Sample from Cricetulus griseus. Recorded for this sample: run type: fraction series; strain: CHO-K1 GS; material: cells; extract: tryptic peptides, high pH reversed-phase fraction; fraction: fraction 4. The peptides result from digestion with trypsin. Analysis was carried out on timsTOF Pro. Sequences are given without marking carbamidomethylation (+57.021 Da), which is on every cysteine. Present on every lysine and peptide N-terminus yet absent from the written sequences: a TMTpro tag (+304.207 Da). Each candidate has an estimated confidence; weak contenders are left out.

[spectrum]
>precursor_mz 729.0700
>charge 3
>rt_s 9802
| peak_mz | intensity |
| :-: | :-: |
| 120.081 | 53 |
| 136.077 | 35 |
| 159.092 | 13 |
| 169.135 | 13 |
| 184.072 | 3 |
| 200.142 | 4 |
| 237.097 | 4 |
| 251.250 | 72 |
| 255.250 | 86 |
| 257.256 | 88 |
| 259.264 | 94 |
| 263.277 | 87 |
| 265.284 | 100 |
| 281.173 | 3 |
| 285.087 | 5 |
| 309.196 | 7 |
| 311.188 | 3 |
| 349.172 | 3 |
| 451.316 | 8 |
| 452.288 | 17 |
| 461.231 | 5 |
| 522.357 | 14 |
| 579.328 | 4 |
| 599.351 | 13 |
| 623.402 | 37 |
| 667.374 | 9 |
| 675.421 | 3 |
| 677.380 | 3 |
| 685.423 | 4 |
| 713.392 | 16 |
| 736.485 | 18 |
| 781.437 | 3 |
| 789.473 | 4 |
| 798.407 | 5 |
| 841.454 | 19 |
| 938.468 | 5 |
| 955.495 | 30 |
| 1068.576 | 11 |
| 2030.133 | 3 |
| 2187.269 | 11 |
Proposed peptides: {"FFNQNIMSYITAK": "99%"}
Precursor error: -0.8 ppm
Explained intensity: 30%
Observed mass: 2184.188 Da
Fragment annotation: y1+ +K = 451.316, y2+ +A = 522.357, y3+ +T = 623.402, y4+ +I = 736.485, b1+ +F = 452.288, b2+ +F = 599.351, b3+ +N = 713.392, b4+ +Q = 841.454, b5+ +N = 955.495, b6+ +I = 1068.576, b5-NH3+ = 938.468, immonium F = 120.081, immonium Y = 136.077